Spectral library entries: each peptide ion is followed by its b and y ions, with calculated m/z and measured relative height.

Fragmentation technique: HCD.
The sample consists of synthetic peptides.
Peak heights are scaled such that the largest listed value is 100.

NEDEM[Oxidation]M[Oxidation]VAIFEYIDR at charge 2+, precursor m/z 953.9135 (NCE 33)
picco 175.119 int. 27.76 y1
picco 244.093 int. 17.49 b2
picco 290.146 int. 15.45 y2
picco 359.120 int. 10.68 b3
picco 403.230 int. 14.28 y3
picco 488.162 int. 9.81 b4
picco 566.293 int. 30.93 y4
picco 635.198 int. 7.53 b5
picco 695.336 int. 23.65 y5
picco 710.336 int. 0.75 y11++
picco 782.233 int. 5.18 b6
picco 842.404 int. 76.86 y6
picco 881.302 int. 2.96 b7
picco 952.339 int. 3.45 b8
picco 955.488 int. 53.22 y7
picco 1026.526 int. 100.00 y8
picco 1125.594 int. 31.71 y9
picco 1272.629 int. 10.53 y10
picco 1419.665 int. 2.98 y11

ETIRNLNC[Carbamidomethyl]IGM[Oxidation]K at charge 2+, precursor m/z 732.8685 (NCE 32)
picco 147.113 int. 72.07 y1
picco 231.098 int. 14.50 b2
picco 294.148 int. 44.26 y2
picco 351.170 int. 96.00 y3
picco 421.230 int. 6.24 b7++
picco 464.254 int. 23.45 y4
picco 500.283 int. 16.99 b4
picco 501.245 int. 50.78 b8++
picco 557.787 int. 7.21 b9++
picco 561.281 int. 7.48 y9++
picco 614.326 int. 23.97 b5
picco 617.823 int. 9.25 y10++
picco 624.284 int. 11.31 y5
picco 668.347 int. 16.87 y11++
picco 727.410 int. 28.47 b6
picco 738.327 int. 12.66 y6
picco 841.453 int. 84.62 b7
picco 965.454 int. 7.61 y8
picco 1001.483 int. 100.00 b8
picco 1114.567 int. 79.93 b9
picco 1171.589 int. 98.14 b10
picco 1318.624 int. 14.31 b11

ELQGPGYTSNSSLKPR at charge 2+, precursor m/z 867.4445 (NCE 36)
picco 175.119 int. 13.98 y1
picco 243.134 int. 6.54 b2
picco 272.172 int. 71.78 y2
picco 371.193 int. 3.98 b3
picco 400.267 int. 22.31 y3
picco 428.214 int. 2.16 b4
picco 495.272 int. 3.48 y9++
picco 513.351 int. 8.91 y4
picco 600.383 int. 11.03 y5
picco 653.841 int. 36.74 y12++
picco 682.352 int. 17.77 y13++
picco 687.415 int. 20.02 y6
picco 801.458 int. 22.73 y7
picco 888.490 int. 64.70 y8
picco 989.537 int. 100.00 y9
picco 1152.601 int. 26.66 y10
picco 1209.622 int. 28.05 y11
picco 1306.675 int. 64.06 y12
picco 1363.696 int. 64.06 y13
picco 1491.755 int. 3.34 y14

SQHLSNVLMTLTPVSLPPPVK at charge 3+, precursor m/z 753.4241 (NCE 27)
picco 147.113 int. 2.73 y1
picco 216.098 int. 1.34 b2
picco 343.234 int. 2.29 y3
picco 353.157 int. 4.75 b3
picco 383.696 int. 3.21 b7++
picco 440.287 int. 5.00 y4
picco 466.241 int. 4.95 b4
picco 467.292 int. 28.47 y9++
picco 505.758 int. 6.35 b9++
picco 517.816 int. 10.10 y10++
picco 537.340 int. 49.88 y5
picco 553.273 int. 1.61 b5
picco 556.282 int. 16.35 b10++
picco 612.824 int. 2.26 b11++
picco 650.424 int. 4.77 y6
picco 663.348 int. 17.68 b12++
picco 667.316 int. 2.98 b6
picco 737.456 int. 16.41 y7
picco 761.408 int. 0.90 b14++
picco 766.384 int. 17.03 b7
picco 836.524 int. 6.75 y8
picco 879.468 int. 19.74 b8
picco 933.577 int. 100.00 y9
picco 1010.509 int. 11.08 b9
picco 1034.625 int. 36.30 y10
picco 1111.556 int. 9.05 b10
picco 1147.708 int. 5.83 y11
picco 1224.641 int. 3.90 b11
picco 1248.756 int. 4.61 y12
picco 1325.688 int. 8.51 b12
picco 1379.797 int. 2.47 y13

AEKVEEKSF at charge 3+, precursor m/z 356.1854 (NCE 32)
picco 166.086 int. 100.00 y1
picco 201.087 int. 13.53 b2
picco 253.118 int. 57.86 y2
picco 329.182 int. 5.54 b3
picco 381.213 int. 68.80 y3
picco 428.250 int. 6.25 b4
picco 433.735 int. 17.02 y7++
picco 498.256 int. 5.47 y8++
picco 510.256 int. 30.91 y4
picco 639.298 int. 29.93 y5
picco 738.367 int. 29.93 y6

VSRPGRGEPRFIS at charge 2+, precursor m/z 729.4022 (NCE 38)
picco 106.050 int. 2.63 y1
picco 187.108 int. 8.37 b2
picco 327.196 int. 6.16 b6++
picco 343.209 int. 39.09 b3
picco 420.228 int. 13.11 b8++
picco 497.283 int. 8.58 b5
picco 546.805 int. 14.26 b10++
picco 558.301 int. 10.84 y10++
picco 619.356 int. 100.00 y5
picco 620.339 int. 28.96 b11++
picco 636.352 int. 9.13 y11++
picco 653.384 int. 5.93 b6
picco 676.881 int. 15.04 b12++
picco 710.406 int. 8.42 b7
picco 805.420 int. 12.21 y7
picco 839.448 int. 21.66 b8
picco 1115.596 int. 16.66 y10

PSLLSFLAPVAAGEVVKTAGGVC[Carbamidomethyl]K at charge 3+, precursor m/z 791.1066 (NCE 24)
picco 147.113 int. 3.41 y1
picco 185.092 int. 19.84 b2
picco 298.176 int. 53.17 b3
picco 307.143 int. 4.96 y2
picco 410.721 int. 1.38 y8++
picco 411.260 int. 60.79 b4
picco 460.255 int. 1.72 y9++
picco 463.233 int. 1.69 y4
picco 498.292 int. 27.81 b5
picco 509.789 int. 1.97 y10++
picco 520.255 int. 4.21 y5
picco 574.311 int. 1.29 y11++
picco 591.292 int. 2.33 y6
picco 602.821 int. 2.21 y12++
picco 638.340 int. 3.57 y13++
picco 645.361 int. 21.83 b6
picco 673.858 int. 3.61 y14++
picco 692.340 int. 6.23 y7
picco 723.393 int. 2.35 y15++
picco 758.445 int. 25.34 b7
picco 771.919 int. 100.00 y16++
picco 807.438 int. 98.54 y17++
picco 820.435 int. 3.94 y8
picco 829.482 int. 19.01 b8
picco 863.980 int. 64.40 y18++
picco 919.503 int. 3.41 y9
picco 937.514 int. 45.21 y19++
picco 981.030 int. 86.23 y20++
picco 1018.571 int. 3.00 y10
picco 1037.572 int. 23.50 y21++
picco 1094.114 int. 9.80 y22++
picco 1137.630 int. 8.18 y23++
picco 1204.635 int. 2.37 y12
picco 1542.831 int. 2.35 y16